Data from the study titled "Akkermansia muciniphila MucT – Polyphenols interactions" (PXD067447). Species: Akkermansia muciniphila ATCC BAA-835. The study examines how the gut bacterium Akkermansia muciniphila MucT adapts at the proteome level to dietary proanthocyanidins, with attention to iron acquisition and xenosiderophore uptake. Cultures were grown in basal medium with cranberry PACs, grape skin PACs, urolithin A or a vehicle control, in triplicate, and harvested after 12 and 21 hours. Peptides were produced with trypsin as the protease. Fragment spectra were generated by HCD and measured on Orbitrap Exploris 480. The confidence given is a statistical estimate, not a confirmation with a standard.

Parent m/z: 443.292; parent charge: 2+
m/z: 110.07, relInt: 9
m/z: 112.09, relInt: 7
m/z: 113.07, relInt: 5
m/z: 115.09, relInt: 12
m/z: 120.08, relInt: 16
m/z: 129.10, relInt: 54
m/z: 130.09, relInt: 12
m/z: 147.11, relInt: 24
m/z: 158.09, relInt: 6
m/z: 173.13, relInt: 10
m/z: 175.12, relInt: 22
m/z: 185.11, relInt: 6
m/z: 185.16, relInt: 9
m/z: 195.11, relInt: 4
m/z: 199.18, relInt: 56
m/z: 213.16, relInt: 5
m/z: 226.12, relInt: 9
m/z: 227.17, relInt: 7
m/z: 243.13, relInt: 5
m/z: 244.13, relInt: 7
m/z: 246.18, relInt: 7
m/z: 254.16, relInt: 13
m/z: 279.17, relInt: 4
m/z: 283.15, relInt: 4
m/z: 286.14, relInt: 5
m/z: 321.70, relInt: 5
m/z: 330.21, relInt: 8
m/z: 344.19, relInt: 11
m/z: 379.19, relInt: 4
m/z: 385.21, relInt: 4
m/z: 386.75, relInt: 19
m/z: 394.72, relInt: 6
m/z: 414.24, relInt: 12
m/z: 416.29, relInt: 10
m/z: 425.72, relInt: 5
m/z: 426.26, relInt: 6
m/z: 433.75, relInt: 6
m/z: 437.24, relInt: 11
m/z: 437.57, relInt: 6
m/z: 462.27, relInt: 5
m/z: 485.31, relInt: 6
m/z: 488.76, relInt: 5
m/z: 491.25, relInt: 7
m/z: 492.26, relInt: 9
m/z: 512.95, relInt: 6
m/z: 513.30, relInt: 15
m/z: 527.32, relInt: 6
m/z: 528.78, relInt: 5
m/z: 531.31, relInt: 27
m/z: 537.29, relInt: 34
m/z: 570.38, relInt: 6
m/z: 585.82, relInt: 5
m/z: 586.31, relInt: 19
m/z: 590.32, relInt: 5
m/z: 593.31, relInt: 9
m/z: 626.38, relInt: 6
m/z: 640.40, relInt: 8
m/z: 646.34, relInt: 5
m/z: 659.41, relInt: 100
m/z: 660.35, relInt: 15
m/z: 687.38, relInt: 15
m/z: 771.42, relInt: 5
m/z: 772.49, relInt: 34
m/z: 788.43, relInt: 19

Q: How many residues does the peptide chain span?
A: 8 amino acid residues.

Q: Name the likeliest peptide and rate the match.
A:
- IIKDAVVK [0.99]

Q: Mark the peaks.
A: 129.10: y1-H2O, 130.09: y1-NH3, 147.11: y1, 199.18: a2, 227.17: b2, 244.13: KD internal, 246.18: y2, 286.14: DAV internal, 321.70: y6-NH3 2+, 330.21: y6 2+, 385.21: DAVV internal, 386.75: y7 2+, 414.24: KDAV internal, 416.29: y4, 513.30: y5-H2O, 531.31: y5, 640.40: b6, 659.41: y6, 772.49: y7

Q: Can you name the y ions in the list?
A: y1, y2, y4, y5, y6 and y7.

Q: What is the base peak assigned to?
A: m/z 659.41 is y6: the last 6 residues (KDAVVK), charge 1+.